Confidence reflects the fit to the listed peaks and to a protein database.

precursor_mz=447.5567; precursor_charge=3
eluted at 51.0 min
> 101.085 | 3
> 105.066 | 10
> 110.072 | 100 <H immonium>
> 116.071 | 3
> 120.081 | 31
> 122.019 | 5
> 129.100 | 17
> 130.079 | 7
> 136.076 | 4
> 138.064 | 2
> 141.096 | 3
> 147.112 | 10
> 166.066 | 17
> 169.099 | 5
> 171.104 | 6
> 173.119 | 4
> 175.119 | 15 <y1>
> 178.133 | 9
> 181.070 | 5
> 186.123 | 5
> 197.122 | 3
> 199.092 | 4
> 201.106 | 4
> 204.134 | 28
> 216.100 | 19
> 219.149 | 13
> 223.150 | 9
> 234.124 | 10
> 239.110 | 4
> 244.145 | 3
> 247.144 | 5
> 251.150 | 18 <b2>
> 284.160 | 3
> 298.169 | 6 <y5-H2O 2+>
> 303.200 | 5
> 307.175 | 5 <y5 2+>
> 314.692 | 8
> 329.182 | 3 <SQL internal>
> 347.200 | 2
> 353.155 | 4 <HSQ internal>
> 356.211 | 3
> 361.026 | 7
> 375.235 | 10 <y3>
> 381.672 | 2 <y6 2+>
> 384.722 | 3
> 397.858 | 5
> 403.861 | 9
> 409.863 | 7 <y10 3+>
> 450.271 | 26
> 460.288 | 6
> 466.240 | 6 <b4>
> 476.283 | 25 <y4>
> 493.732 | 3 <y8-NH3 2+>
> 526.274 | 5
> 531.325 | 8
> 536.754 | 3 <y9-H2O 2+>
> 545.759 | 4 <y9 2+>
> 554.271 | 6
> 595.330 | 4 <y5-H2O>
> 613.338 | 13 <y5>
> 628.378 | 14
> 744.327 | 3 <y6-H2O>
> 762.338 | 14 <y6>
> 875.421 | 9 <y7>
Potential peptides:
1. LHSQLC[Methylthio]HTSLR 0.99
Calculated monoisotopic mass: 1339.6489 Da
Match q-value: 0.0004
Observed mass: 1339.648 Da
Order taken from the database: S3-Q4, S9-L10

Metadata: Derived from Campylobacter jejuni subsp. jejuni 81116. Recorded for this sample: strain: 81116; genome: CP000814; material: cells; extract: periplasmic proteins (osmotic shock, TCA precipitation); medium: BHI with 5% fetal bovine serum; time: 16-18 h; setting: microaerobic, 37 °C. Digest: trypsin. Acquisition instrument: Q Exactive.